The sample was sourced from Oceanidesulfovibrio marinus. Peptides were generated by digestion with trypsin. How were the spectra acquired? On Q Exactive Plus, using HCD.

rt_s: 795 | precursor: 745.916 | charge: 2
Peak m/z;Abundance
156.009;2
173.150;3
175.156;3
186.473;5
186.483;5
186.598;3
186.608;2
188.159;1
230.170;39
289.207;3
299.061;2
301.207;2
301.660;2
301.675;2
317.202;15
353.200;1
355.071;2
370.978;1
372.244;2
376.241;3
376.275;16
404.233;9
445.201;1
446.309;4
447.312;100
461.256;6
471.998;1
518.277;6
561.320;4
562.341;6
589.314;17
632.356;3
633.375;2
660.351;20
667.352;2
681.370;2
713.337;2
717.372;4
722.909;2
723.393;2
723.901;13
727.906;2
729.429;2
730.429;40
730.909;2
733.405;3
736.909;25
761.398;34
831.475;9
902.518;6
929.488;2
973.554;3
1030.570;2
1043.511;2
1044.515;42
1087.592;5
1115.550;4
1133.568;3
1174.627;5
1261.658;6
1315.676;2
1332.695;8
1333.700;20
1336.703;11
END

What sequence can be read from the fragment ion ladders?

With m/z 745.916 and charge 2+, the precursor has a neutral mass of 1489.817 Da.

y series, read from the C-terminus, starting from water plus a proton (19.018):
y1 376.275: +357.257 = K(+229.16)
y2 447.312: +71.037 = A
y3 562.341: +115.029 = D
y4 633.375: +71.034 = A
y5 730.429: +97.054 = P
y6 831.475: +101.046 = T
y7 902.518: +71.043 = A
y8 973.554: +71.036 = A
y9 1030.570: +57.016 = G
y10 1087.592: +57.022 = G
y11 1174.627: +87.035 = S
Going from the last y ion to the whole peptide (MH+): 316.20 = S with the terminal +229.16

The b series goes from the N-terminus, and its starting value is a proton (1.007):
b1 317.202: +316.195 = S with the terminal +229.16
b2 404.233: +87.031 = S
b3 461.256: +57.023 = G
b4 518.277: +57.021 = G
b5 589.314: +71.037 = A
b6 660.351: +71.037 = A
b7 761.398: +101.047 = T
b9 929.488: +168.090 = a mass that would fit A + P
b10 1044.515: +115.027 = D
b11 1115.550: +71.035 = A
Final b -> MH+ less water: 357.26 = K(+229.16)

Matched to [TMT6plex]-SSGGAATPADAK[TMT6plex], 1489.814 Da calc.

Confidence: high
Peak labels: 230.170 intact tag, 289.207 a(1), 317.202 b(1), 376.241 a(2), 376.275 y(1), 404.233 b(2), 447.312 y(2), 461.256 b(3), 518.277 b(4), 561.320 a(5), 562.341 y(3), 589.314 b(5), 632.356 a(6), 633.375 y(4), 660.351 b(6), 730.429 y(5), 733.405 a(7), 736.909 prec-18(2+), 761.398 b(7), 831.475 y(6), 902.518 y(7), 929.488 b(9), 973.554 y(8), 1030.570 y(9), 1044.515 b(10), 1087.592 y(10), 1115.550 b(11), 1174.627 y(11)